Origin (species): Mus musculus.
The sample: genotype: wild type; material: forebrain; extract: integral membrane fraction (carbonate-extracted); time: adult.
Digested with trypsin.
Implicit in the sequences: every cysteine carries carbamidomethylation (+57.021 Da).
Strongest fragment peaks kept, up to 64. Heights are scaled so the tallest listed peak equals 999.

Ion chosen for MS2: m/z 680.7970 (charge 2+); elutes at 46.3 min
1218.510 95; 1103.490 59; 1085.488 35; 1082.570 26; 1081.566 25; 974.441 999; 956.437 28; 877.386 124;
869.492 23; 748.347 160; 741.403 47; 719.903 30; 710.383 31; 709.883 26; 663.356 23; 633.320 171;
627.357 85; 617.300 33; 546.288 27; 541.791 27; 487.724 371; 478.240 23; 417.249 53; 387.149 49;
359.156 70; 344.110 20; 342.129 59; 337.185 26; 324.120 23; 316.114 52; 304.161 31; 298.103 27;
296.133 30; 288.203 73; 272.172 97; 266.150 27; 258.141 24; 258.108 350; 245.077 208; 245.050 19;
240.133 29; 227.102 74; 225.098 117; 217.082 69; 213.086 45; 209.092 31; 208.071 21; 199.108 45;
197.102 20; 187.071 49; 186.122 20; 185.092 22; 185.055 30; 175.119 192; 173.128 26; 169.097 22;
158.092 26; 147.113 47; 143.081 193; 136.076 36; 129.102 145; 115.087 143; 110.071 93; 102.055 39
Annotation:
- 175.119: y1
- 304.161: y2
- 417.249: y3
- 546.288: y4
- 633.320: y5
- 748.347: y6
- 877.386: y7
- 974.441: y8
- 487.724: y8^2
- 1103.490: y9
- 1218.510: y10
- 143.081: b2
- 258.108: b3
- 387.149: b4
- 158.092: y1-17
- 956.437: y8-18
- 115.087: a2
- 359.156: a4
- 187.071: int AD
- 199.108: int EP-28
- 209.092: int EP-18
- 217.082: int SE
- 227.102: int EP
- 245.077: int DE
- 298.103: int ADE-18
- 316.114: int ADE
- 324.120: int DEP-18
- 342.129: int DEP
- 102.055: Imm-E
Potential peptides:
#1 AADEPEDSELER 0.99
Modified residues: none | Chemical formula: C54H85N15O26 | Calculated monoisotopic mass: 1359.5790 Da | Precursor mass error: +0.3 ppm | Matched intensity: 73% | Bond coverage: 10 of 11 | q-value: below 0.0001 | From protein: Serine/threonine-protein kinase LMTK3 (Lmtk3, Q5XJV6) | Measured neutral mass: 1359.579 Da | Order taken from the database: none